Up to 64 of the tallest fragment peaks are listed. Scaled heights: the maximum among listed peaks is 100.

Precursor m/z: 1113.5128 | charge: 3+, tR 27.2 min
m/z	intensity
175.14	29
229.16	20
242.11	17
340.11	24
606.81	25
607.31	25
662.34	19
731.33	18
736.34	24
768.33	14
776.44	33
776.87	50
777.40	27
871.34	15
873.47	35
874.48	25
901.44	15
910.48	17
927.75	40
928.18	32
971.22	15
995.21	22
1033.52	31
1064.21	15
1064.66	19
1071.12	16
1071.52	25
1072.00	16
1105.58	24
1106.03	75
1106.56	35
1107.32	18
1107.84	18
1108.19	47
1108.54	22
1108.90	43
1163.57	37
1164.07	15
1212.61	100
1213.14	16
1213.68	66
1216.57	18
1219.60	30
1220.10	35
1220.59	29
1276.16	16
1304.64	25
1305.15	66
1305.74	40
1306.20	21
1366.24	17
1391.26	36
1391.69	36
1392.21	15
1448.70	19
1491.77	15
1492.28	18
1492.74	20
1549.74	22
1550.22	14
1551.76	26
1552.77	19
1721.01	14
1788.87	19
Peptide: GAIDSDGDGIIDNRDLC(+57.02)PNQPEIHNGFQDR
P(correct): 0.90
Also possible: none
Elemental formula: C137H212N44O52S | Mass error: +4.4 ppm | Backbone bonds with an ion: 13 of 29 | Source protein: AAA ATPase containing von Willebrand factor type A (VWA) domain (Nmar_1528, A9A4X0) | Position in protein: 327-356 | Organism: Nitrosopumilus maritimus | Observed mass: 3337.517 Da
Ions assigned: {"1212.61": "y_10", "927.75": "y_24^3+", "873.47": "y_7", "776.44": "y_13^2+", "1033.52": "y_27^3+", "1219.60": "y_20^2+", "175.14": "y_1", "1551.76": "y_13", "1304.64": "y_22^2+", "874.48": "y_7 isotope", "606.81": "y_10^2+", "736.34": "y_6", "1105.58": "y_18^2+", "995.21": "y_26^3+", "1552.77": "y_13 isotope", "1107.84": "prec-18^3+", "731.33": "b_8", "242.11": "b_3", "1071.12": "y_28^3+", "1276.16": "y_21^2+", "901.44": "b_10", "1491.77": "y_26^2+", "1064.21": "b_20^2+"}

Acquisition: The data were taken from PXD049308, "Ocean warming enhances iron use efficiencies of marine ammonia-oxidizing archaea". The sample originates from Nitrosopumilus maritimus SCM1. Enzyme: trypsin. Spectra were acquired on Orbitrap Fusion. The fragment scans are low resolution (about ±0.5 m/z).